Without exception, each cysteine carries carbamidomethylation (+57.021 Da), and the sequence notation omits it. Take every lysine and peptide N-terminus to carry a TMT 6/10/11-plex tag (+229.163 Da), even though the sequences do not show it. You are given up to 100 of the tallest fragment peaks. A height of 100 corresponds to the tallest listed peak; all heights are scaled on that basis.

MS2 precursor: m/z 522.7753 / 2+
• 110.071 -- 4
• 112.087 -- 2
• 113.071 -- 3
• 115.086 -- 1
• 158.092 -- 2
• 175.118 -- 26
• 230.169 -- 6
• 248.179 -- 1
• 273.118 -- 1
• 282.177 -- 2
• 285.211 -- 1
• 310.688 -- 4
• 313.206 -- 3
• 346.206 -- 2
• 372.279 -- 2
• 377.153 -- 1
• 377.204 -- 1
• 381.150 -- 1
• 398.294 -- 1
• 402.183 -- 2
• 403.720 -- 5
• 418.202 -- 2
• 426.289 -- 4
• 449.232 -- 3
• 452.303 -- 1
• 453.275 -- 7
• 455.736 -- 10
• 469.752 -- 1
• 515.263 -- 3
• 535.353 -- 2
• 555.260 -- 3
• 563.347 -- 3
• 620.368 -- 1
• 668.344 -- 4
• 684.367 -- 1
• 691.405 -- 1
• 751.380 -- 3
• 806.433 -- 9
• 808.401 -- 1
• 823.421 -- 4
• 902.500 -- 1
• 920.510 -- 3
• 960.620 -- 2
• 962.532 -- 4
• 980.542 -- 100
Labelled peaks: 175.12 -> y1 +R; 418.20 -> y4 +GAD; 555.26 -> y5 +H; 668.34 -> y6 +L; 377.20 -> b1 +M(+15.99); 684.37 -> b4 +LHG; 158.09 -> y1-NH3; 273.12 -> y2-NH3; 426.29 -> b2-CH4SO; 563.35 -> b3-CH4SO; 620.37 -> b4-CH4SO; 691.41 -> b5-CH4SO; 806.43 -> b6-CH4SO; 110.07 -> imm H; 112.09 -> imm R-NH3; 230.17 -> cleaved tag
Peptide matches:
  M(+15.99)LHGADR - almost certain
Modified residues: oxidation on M1 | Monoisotopic mass: 1043.5385 Da | Precursor error: -2.3 ppm | Bond coverage: 5 of 6 | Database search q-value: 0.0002 | Order not fixed by the main ion series: A5-D6

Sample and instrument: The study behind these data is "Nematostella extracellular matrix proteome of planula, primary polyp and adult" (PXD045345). Organism: Nematostella vectensis. Sample conditions: material: decellularized mesoglea (extracellular matrix). The proteins were cleaved with trypsin. Instrument for these spectra: Q Exactive.